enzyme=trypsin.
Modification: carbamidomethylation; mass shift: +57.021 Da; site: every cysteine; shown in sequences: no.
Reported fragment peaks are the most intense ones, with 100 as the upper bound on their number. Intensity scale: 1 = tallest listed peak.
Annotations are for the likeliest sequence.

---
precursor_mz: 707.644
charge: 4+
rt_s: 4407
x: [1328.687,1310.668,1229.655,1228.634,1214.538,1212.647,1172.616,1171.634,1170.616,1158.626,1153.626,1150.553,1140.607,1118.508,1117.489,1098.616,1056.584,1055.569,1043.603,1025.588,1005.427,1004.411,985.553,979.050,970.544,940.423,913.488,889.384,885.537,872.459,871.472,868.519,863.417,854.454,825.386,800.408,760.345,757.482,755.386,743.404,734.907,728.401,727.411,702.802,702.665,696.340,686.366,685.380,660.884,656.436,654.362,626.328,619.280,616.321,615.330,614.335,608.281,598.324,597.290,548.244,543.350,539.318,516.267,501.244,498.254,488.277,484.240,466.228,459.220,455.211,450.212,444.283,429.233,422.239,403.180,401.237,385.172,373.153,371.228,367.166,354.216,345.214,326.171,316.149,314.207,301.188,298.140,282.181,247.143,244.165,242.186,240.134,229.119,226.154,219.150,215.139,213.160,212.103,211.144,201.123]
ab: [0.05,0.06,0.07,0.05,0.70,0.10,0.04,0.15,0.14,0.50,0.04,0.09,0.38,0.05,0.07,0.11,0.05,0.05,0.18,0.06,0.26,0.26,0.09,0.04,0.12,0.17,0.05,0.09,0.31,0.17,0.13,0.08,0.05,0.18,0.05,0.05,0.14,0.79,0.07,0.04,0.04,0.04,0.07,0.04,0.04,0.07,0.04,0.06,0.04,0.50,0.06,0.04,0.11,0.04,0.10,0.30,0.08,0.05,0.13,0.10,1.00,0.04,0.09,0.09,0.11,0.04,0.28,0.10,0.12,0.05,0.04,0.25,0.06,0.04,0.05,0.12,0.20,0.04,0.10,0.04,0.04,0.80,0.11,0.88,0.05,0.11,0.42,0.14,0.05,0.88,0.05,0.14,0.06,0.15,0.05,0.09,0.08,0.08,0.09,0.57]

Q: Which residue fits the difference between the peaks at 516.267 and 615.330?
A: gap=99.063; residue=valine (V); residue mass=99.068

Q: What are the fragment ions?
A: 244.165 -> y2 +PK, 345.214 -> y3 +T, 444.283 -> y4 +V, 543.350 -> y5 +V, 656.436 -> y6 +I, 757.482 -> y7 +T, 885.537 -> y8 +Q, 1043.603 -> y10 +GT, 1158.626 -> y11 +D, 1229.655 -> y12 +A, 201.123 -> b2 +LS, 316.149 -> b3 +D, 429.233 -> b4 +L, 516.267 -> b5 +S, 615.330 -> b6 +V, 872.459 -> b9 +GTV, 985.553 -> b10 +I, 743.404 -> b15²⁺, 226.154 -> y2-H2O, 868.519 -> y8-NH3, 1025.588 -> y10-H2O, 1140.607 -> y11-H2O, 1212.647 -> y12-NH3, 913.488 -> y18-NH3²⁺, 1098.616 -> y22-NH3²⁺, 298.140 -> b3-H2O, 498.254 -> b5-H2O, 755.386 -> b8-H2O, 854.454 -> b9-H2O, 1153.626 -> b12-NH3, 660.884 -> b14-H2O²⁺, 401.237 -> a4, 213.160 -> int. VI, 215.139 -> int. TI, 229.119 -> int. DL, 242.186 -> int. IK, 314.207 -> int. TVI, 354.216 -> int. KGPA, 371.228 -> int. GTVI, 373.153 -> int. GPAM(+15.99), 403.180 -> int. SDLS

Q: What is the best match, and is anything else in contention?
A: LSDLSVGTVIKGPAM(+15.99)LADGTQTIVVTPK
Assignment confidence: almost certain
Apparently also in the isolation window: LSPLDEYFAM(+15.99)GR, 2+, precursor 707.84. Ions: 450.212 -> y4, 760.345 -> y6, 889.384 -> y7, 1004.411 -> y8, 1117.489 -> y9